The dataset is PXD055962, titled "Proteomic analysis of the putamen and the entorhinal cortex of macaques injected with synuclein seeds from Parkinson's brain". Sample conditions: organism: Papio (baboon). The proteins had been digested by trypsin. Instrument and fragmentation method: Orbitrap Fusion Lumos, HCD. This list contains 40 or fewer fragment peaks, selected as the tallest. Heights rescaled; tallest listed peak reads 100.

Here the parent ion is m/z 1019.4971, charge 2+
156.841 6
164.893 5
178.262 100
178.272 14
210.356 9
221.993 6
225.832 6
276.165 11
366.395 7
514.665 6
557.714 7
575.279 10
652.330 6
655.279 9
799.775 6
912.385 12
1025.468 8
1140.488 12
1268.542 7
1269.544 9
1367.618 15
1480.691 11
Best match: TAIGNTLVQDIC[Propionamide]YSPDTR
Reliability: 40%
Close rivals: none
Neutral mass: 2036.980 Da
Labelled peaks:
y2: 276.17
y5: 575.28
y7: 912.39
y8: 1025.47
y9: 1140.49
y10: 1268.54
y11: 1367.62
y12: 1480.69
y10 isotope: 1269.54